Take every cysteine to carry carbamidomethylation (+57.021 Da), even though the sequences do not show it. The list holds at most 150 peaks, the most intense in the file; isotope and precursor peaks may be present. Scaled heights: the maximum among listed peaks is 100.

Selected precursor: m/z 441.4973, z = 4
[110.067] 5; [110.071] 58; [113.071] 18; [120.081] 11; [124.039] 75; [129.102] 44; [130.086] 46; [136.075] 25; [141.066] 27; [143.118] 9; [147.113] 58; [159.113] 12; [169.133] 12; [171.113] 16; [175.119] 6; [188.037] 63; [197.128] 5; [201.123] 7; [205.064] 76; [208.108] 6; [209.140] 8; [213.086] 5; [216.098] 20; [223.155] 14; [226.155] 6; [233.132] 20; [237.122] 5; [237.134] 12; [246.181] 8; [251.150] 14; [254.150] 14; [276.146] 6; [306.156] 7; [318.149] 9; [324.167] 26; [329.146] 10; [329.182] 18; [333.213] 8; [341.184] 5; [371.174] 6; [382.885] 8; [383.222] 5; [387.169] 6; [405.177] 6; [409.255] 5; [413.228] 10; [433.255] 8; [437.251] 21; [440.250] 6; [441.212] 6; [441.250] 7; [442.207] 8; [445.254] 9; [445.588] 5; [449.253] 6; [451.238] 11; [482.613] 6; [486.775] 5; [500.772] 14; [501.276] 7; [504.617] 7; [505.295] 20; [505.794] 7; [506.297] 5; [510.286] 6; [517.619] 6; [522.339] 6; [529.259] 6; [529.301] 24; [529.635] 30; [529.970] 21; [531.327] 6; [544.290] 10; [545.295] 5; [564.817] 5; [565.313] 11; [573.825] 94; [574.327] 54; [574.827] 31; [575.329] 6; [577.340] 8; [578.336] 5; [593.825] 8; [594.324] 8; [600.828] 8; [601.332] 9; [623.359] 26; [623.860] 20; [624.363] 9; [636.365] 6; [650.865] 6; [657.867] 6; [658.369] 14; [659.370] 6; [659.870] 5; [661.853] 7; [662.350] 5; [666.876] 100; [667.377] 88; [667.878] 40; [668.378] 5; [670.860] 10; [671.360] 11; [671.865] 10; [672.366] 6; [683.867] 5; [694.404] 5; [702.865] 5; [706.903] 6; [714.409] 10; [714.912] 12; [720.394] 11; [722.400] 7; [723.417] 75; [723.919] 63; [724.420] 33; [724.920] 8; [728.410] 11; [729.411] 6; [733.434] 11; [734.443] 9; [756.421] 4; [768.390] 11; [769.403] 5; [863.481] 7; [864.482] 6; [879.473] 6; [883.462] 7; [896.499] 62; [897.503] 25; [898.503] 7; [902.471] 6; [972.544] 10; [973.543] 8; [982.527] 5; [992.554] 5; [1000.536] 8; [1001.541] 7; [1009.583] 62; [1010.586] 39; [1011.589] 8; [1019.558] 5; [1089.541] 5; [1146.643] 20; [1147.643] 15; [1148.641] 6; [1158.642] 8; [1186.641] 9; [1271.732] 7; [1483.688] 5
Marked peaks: 147.113 is y1; 246.181 is y2; 333.213 is y3; 577.340 is y5; 733.434 is y6; 896.499 is y7; 1009.583 is y8; 505.295 is y8^2; 1146.643 is y9; 573.825 is y9^2; 382.885 is y9^3; 623.359 is y10^2; 666.876 is y11^2; 723.417 is y12^2; 482.613 is y12^3; 413.228 is y14^4; 171.113 is b2; 318.149 is b3; 1186.641 is b10; 593.825 is b10^2; 129.102 is y1-18; 130.086 is y1-17; 879.473 is y7-17; 992.554 is y8-17; 564.817 is y9-18^2; 565.313 is y9-17^2; 657.867 is y11-18^2; 714.409 is y12-18^2; 254.150 is b3-64; 143.118 is a2; 1158.642 is a10; 201.123 is internal IS; 205.064 is internal GM[Oxidation]; 209.140 is internal VH-28; 223.155 is internal HL-28; 237.134 is internal VH; 251.150 is internal HL; 306.156 is internal SVH-18; 324.167 is internal SVH; 433.255 is internal LYR; 437.251 is internal ISVH; 110.071 is Imm-H; 120.081 is Imm-F; 136.075 is Imm-Y; 383.222 is y9^3+i; 505.794 is y8^2+i; 506.297 is y8^2+2i; 574.327 is y9^2+i; 574.827 is y9^2+2i; 575.329 is y9^2+3i; 594.324 is b10^2+i; 623.860 is y10^2+i; 624.363 is y10^2+2i; 667.377 is y11^2+i; 667.878 is y11^2+2i; 668.378 is y11^2+3i; 714.912 is y12-18^2+i; 723.919 is y12^2+i; 724.420 is y12^2+2i; 724.920 is y12^2+3i; 734.443 is y6+i; 897.503 is y7+i; 898.503 is y7+2i; 1010.586 is y8+i; 1011.589 is y8+2i; 1147.643 is y9+i; 1148.641 is y9+2i
Leading candidate: IGM[Oxidation]ISVHLYRPFSVK
Estimated probability: 0.99
Mods: oxidation on M3
Formula: C82H131N21O20S
Monoisotopic mass: 1761.9600 Da
Precursor error: +0.1 ppm
Share of listed intensity explained: 66%
Residues whose order the peaks leave open: P11-F12

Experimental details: The specimen is from Prevotella intermedia ATCC 25611 = DSM 20706. For digestion, trypsin was used. Instrument: Orbitrap Fusion Lumos.